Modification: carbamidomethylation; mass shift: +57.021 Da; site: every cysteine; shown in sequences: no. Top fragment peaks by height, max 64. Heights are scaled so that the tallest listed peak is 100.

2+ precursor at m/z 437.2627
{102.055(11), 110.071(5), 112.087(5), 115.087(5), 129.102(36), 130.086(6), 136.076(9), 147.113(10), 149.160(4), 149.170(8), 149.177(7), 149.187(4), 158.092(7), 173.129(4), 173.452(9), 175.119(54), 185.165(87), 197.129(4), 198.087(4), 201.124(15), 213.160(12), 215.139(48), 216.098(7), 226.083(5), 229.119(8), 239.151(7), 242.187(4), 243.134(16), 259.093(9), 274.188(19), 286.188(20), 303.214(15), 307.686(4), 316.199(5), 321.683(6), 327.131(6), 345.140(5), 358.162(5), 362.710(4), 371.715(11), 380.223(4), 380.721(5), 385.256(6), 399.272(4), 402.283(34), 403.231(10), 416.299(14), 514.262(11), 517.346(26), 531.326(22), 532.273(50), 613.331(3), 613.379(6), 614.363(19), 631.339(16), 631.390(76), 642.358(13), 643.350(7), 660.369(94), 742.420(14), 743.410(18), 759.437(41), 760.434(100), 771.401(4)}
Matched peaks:
102.055 → imm. E
112.087 → imm. R-NH3
158.092 → y1-NH3
175.119 → y1
198.087 → NT-H2O internal
215.139 → a2
216.098 → NT internal
242.187 → LK internal
243.134 → b2
286.188 → y2-NH3
303.214 → y2
307.686 → y5-NH3++
316.199 → y5++
327.131 → ENT-H2O internal
345.140 → ENT internal
371.715 → y6-H2O++
380.721 → y6++
399.272 → y3-NH3
416.299 → y3
517.346 → y4
613.379 → y5-H2O
614.363 → y5-NH3
631.390 → y5
742.420 → y6-H2O
743.410 → y6-NH3
760.434 → y6
Putative IDs:
#1 IENTLKR - 0.90
#2 LENTIKR - 0.05
These differ only by I and L, which have the same mass.
Elemental formula: C37H68N12O12 | Monoisotopic mass: 872.5080 Da | Matched intensity: 46% | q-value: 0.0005 | Source protein: Cysteine--tRNA ligase (cysS, Q8RIK9) | Measured neutral mass: 872.511 Da | Residues whose order the peaks leave open: none
Apparently also in the isolation window: IVEEVRK, 2+, precursor 436.76. Ions: y1 147.113, b2 213.160, y3 402.283, y4 531.326, y5 660.369, y6 759.437

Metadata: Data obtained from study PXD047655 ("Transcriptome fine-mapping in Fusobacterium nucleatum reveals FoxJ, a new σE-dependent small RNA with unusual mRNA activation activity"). The sample under study is from Fusobacterium nucleatum subsp. nucleatum ATCC 23726. Sample details: strain: ATCC 23726; material: cells; genome: NZ_CP028109.1. Digest: trypsin. Data were collected with HCD fragmentation on Orbitrap Fusion.